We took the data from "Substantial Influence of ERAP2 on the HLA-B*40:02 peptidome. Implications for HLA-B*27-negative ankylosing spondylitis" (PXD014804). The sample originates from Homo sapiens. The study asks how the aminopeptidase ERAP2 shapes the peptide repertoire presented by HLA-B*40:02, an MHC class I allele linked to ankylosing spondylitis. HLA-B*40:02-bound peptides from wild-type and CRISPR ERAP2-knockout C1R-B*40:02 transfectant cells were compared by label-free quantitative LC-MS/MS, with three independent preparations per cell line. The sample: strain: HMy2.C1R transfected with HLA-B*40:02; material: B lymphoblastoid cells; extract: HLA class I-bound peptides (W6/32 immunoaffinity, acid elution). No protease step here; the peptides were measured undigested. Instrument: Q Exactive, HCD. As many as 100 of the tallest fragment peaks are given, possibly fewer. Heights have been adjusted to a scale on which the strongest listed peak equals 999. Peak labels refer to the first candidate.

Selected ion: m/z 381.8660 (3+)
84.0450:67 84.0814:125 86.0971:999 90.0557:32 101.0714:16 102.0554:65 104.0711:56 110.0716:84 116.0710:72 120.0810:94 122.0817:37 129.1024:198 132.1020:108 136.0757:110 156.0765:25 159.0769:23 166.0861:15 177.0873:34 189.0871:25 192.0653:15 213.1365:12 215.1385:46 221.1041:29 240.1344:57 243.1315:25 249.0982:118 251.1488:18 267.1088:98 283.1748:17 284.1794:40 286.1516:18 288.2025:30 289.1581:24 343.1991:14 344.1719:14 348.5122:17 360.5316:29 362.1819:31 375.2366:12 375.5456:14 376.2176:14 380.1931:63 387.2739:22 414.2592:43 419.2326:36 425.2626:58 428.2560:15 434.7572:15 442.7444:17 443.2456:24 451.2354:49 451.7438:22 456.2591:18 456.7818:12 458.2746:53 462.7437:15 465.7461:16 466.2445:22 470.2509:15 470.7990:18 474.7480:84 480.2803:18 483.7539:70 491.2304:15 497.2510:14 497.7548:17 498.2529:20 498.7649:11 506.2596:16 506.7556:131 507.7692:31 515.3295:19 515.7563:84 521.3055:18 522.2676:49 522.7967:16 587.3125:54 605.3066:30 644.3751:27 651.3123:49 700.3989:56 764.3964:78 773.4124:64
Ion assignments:
y1 +L 132.1020
y3 +RS 375.2366
y4 +M[Oxidation] 522.2676
y5 +E 651.3123
y6 +L 764.3964
y7^2 +H 451.2354
y8^2 +E 515.7563
y8^3 344.1719
b2 +LE 243.1315
b3 +H 380.1931
b8^2 506.7556
y4-64 458.2746
y5-64 587.3125
y6-64 700.3989
y7-64^2 419.2326
y8-64^2 483.7539
b3-18 362.1819
a2 215.1385
parent-64^3 360.5316
int. EH-18 249.0982
int. HL 251.1488
int. EH 267.1088
Imm-E-18 84.0450
Imm-L/I 86.0971
Imm-E 102.0554
Imm-H 110.0716
Candidate: LEHLEM[Oxidation]RSL (confidence 0.99)
Chemical formula: C48H82N14O16S
Calculated monoisotopic mass: 1142.5754 Da
Error: +0.7 ppm
Cleavages seen: 7 of 8
Taxon: Homo sapiens
Stretches of unproven order: R7-S8